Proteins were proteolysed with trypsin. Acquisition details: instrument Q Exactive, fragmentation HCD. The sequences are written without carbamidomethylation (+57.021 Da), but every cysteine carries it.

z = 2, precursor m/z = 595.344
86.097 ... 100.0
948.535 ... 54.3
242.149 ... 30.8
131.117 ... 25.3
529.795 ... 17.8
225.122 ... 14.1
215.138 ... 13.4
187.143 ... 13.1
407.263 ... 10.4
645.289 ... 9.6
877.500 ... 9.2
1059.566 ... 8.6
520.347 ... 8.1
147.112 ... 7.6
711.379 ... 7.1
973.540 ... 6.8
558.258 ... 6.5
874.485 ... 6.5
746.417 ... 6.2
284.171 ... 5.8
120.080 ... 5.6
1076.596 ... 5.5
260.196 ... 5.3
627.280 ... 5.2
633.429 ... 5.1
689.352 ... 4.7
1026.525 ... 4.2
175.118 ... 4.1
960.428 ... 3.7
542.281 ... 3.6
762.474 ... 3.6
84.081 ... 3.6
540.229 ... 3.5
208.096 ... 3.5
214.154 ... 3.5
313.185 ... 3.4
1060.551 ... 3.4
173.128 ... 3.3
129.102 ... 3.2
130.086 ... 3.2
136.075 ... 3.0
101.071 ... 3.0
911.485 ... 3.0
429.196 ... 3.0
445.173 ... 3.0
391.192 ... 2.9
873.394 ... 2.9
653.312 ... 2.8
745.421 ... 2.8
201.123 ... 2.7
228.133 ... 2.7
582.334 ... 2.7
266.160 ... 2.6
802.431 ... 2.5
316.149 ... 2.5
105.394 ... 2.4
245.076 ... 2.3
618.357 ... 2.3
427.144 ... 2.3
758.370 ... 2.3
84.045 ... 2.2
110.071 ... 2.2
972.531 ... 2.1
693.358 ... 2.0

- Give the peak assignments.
  y1 = 147.112 | y2 = 260.196 | y3 = 407.263 | y4 = 520.347 | y5 = 633.429 | y6 = 762.474 | y7 = 877.500 | y8 = 948.535 | y9 = 1076.596 | b2 = 242.149 | b3 = 313.185 | y1-H2O = 129.102 | y1-NH3 = 130.086 | y9-NH3 = 1059.566 | y9-H2O^2 = 529.795 | b2-NH3 = 225.122 | b5-NH3 = 540.229 | b6-NH3 = 653.312 | a2 = 214.154 | internal DE = 245.076 | internal ADEI = 429.196 | imm E-H2O = 84.045 | imm K-NH3 = 84.081 | imm L/I = 86.097 | imm Q = 101.071 | imm F = 120.080

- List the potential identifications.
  {"IQADEILFLK": "almost certain, 99%"}

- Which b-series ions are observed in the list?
  b2 and b3.

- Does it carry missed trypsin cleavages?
  The peptide contains none.